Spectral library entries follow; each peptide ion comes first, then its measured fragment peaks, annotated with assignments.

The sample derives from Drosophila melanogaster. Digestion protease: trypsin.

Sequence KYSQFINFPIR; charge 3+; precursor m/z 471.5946
(120.083, 1000) [Imm-F]
(126.093, 116)
(129.104, 123)
(136.078, 120) [Imm-Y]
(140.109, 100)
(143.120, 233)
(149.098, 73)
(154.125, 169)
(156.104, 179)
(157.136, 208)
(158.120, 68)
(170.120, 353)
(171.152, 323)
(172.135, 79)
(173.132, 72)
(175.122, 370) [y1]
(181.510, 111)
(183.152, 121)
(193.135, 71) [y3²⁺]
(195.104, 64)
(197.132, 81)
(211.148, 148)
(212.132, 109)
(213.164, 80)
(215.143, 81)
(216.101, 101)
(220.136, 88)
(226.148, 102)
(229.078, 86)
(231.152, 123)
(234.127, 78)
(248.130, 72)
(281.191, 253)
(288.208, 139) [y2]
(292.171, 67) [b2]
(295.207, 213)
(299.202, 329)
(313.218, 333)
(357.205, 95)
(363.174, 144) [SQF internal]
(368.238, 285) [y3-NH3]
(383.193, 101)
(385.263, 847) [y3]
(396.232, 94)
(400.224, 70)
(401.205, 165)
(411.246, 81)
(418.233, 165)
(419.226, 73)
(435.263, 73)
(436.239, 106)
(437.235, 65)
(453.277, 112)
(490.240, 154) [b4-NH3]
(507.264, 165) [b4]
(532.335, 325) [y4]
(626.342, 137) [a5]
(629.352, 263) [y5-NH3]
(636.328, 80) [b5-H2O]
(637.311, 140) [b5-NH3]
(646.379, 892) [y5]
(654.337, 265) [b5]
(657.348, 111)
(742.440, 76) [y6-NH3]
Confidence: 0.99

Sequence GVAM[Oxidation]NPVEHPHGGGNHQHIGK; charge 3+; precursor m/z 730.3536
(110.072, 105) [Imm-H]
(117.072, 47)
(129.104, 365) [a2]
(138.057, 128)
(157.099, 191) [b2]
(173.601, 51)
(202.055, 85)
(204.137, 102) [y2]
(219.082, 201) [AM[Oxidation] internal]
(228.137, 286) [b3]
(231.787, 68)
(235.122, 84) [HP internal]
(243.029, 59)
(262.089, 87) [M[Oxidation]N internal]
(278.102, 128)
(311.179, 70)
(317.223, 132) [y3]
(333.128, 97) [AM[Oxidation]N internal]
(375.172, 68) [b4]
(394.178, 94)
(417.230, 60) [y7²⁺]
(444.199, 78)
(454.286, 122) [y4]
(463.236, 99) [PVEH internal]
(505.835, 65)
(516.320, 128)
(567.623, 76)
(576.255, 71)
(577.269, 70)
(619.816, 176) [y12²⁺]
(624.300, 72)
(640.841, 79)
(677.997, 97)
(678.333, 141) [y19³⁺]
(691.693, 105)
(692.818, 113)
(696.424, 362)
(709.359, 106)
(715.009, 108)
(715.342, 241)
(724.354, 113) [prec-H2O³⁺]
(724.691, 173) [prec-NH3³⁺]
(743.868, 87) [y14-H2O²⁺]
(749.861, 162)
(806.386, 121)
(806.897, 77)
(842.425, 125) [y16-NH3²⁺]
(850.932, 1000) [y16²⁺]
(899.439, 110) [y17-NH3²⁺]
(899.963, 83)
(907.953, 380) [y17²⁺]
(981.954, 109)
(1004.500, 83) [y10]
(1016.995, 151) [y19²⁺]
(1238.619, 303) [y12]
Confidence: 0.99

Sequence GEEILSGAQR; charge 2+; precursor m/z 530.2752
(129.104, 68)
(130.088, 66)
(141.068, 119)
(141.104, 35)
(147.115, 114)
(159.078, 263) [a2]
(169.099, 38)
(175.121, 138) [y1]
(187.074, 610) [b2]
(197.131, 63)
(199.110, 49)
(199.183, 185) [IL-CO internal]
(203.105, 425)
(215.142, 121) [EI-CO internal]
(217.084, 35)
(227.178, 201) [IL internal]
(243.137, 57) [EI internal]
(249.130, 118)
(259.096, 32) [EE internal]
(260.200, 65)
(286.151, 44) [y2-NH3]
(286.669, 39)
(298.107, 40) [b3-H2O]
(303.182, 27) [y2]
(304.154, 205)
(307.178, 65) [y6-H2O²⁺]
(316.118, 516) [b3]
(328.227, 49)
(350.198, 28)
(350.699, 50)
(374.219, 29) [y3]
(383.197, 29)
(384.181, 39)
(388.235, 104)
(401.208, 60) [a4]
(429.203, 112) [b4]
(431.242, 269) [y4]
(472.258, 52)
(501.250, 40) [y5-NH3]
(512.311, 29)
(518.274, 955) [y5]
(571.327, 74)
(604.312, 51)
(613.348, 127) [y6-H2O]
(614.348, 135)
(615.344, 29)
(631.359, 1000) [y6]
(699.386, 111)
(700.388, 210)
(733.357, 68)
(744.443, 333) [y7]
(747.372, 35)
(770.460, 52)
(771.462, 138)
(778.390, 41)
(781.439, 69)
(782.442, 122)
(798.455, 68)
(799.458, 204)
(832.422, 119)
(855.474, 44) [y8-H2O]
(873.486, 187) [y8]
(884.547, 83)
(912.541, 84)
Confidence: 0.99